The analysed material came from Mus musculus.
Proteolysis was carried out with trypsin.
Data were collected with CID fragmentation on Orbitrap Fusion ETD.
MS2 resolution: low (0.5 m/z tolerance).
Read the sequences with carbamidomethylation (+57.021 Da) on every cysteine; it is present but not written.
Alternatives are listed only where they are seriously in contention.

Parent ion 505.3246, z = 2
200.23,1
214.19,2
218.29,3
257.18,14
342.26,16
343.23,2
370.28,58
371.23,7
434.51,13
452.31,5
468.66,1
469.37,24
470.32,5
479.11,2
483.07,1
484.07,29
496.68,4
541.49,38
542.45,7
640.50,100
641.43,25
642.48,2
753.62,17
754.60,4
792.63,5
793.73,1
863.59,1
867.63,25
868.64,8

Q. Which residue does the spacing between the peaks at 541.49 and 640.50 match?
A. gap=99.01; residue=valine (V); residue mass=99.07

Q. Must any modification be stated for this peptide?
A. Modified: yes (carbamylation on the N-terminus).

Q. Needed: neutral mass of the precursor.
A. The value is 1008.635 Da, the product of (m/z − 1.00728) and 2.

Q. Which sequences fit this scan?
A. (+43.01)-VNIVPLIAK - 90%

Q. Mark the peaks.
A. 200.23 y2-H2O, 218.29 y2, 257.18 b2, 342.26 a3, 370.28 b3, 371.23 b3 isotope, 434.51 y8^2, 452.31 b4-NH3, 469.37 b4, 470.32 b4 isotope, 541.49 y5, 542.45 y5 isotope, 640.50 y6, 641.43 y6 isotope, 753.62 y7, 754.60 y7 isotope, 792.63 b7, 793.73 b7 isotope, 863.59 b8, 867.63 y8, 868.64 y8 isotope

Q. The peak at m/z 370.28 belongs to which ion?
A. Peak m/z 370.28 -> b3: the first 3 residues (VNI), charge 1+.

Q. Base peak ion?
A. m/z: 640.50 | Ion: y6 | Description: the last 6 residues (VPLIAK), charge 1+

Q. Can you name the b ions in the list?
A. b2, b3, b4, b7 and b8.